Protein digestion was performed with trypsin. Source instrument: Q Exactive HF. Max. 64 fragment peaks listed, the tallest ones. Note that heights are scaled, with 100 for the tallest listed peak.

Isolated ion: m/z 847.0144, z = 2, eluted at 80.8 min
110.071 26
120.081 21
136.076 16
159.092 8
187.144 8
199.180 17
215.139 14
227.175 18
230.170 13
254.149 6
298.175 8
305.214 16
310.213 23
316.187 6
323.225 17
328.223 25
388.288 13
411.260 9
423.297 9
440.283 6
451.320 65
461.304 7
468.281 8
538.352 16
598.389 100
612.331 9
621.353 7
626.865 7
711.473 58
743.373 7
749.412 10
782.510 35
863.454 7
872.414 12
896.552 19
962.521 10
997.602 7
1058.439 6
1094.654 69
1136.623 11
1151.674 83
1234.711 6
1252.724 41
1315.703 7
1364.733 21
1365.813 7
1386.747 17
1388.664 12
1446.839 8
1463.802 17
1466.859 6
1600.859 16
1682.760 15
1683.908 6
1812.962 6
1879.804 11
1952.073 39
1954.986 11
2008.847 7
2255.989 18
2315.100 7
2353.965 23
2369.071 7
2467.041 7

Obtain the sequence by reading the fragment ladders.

The neutral mass of the precursor (m/z 847.0144, 2+) is 1692.014 Da.

y series read C-terminus first; origin at water plus a proton (19.018):
y1 451.320: +432.302 = K(+304.21)
y2 598.389: +147.069 = F
y3 711.473: +113.084 = L/I
y4 782.510: +71.037 = A
y5 896.552: +114.042 = N
y6 997.602: +101.050 = T
y7 1094.654: +97.052 = P
y8 1151.674: +57.020 = G
y9 1252.724: +101.050 = T
y10 1365.813: +113.089 = L/I
y11 1466.859: +101.046 = T
From the final y ion to the whole peptide (MH+): 226.16 = a gap consistent with L/I + L/I

We read the b series from the N-terminus, starting from a proton (1.007):
b2 227.175: +226.168 = a gap consistent with L/I + L/I
b3 328.223: +101.048 = T

Partial sequence: [226.168]TLTGPTNALFK(+304.21). Any L could be I.

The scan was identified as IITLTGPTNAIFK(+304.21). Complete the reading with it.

226.168: II, 226.168 by calculation
Its calculated mass is 1692.015 Da, and the precursor gives 1692.014.

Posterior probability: 99%
Identified fragments: 451.320 y1+ +K(+304.21), 598.389 y2+ +F, 711.473 y3+ +I, 782.510 y4+ +A, 896.552 y5+ +N, 997.602 y6+ +T, 1094.654 y7+ +P, 1151.674 y8+ +G, 1252.724 y9+ +T, 626.865 y9++, 1365.813 y10+ +L, 1466.859 y11+ +T, 227.175 b2+ +II, 328.223 b3+ +T, 1234.711 y9-H2O+, 310.213 b3-H2O+, 423.297 b4-H2O+, 199.180 a2+, 187.144 int(IT-CO), 215.139 int(IT), 298.175 int(TLT-H2O), 316.187 int(TLT), 120.081 imm. F, 305.214 intact tag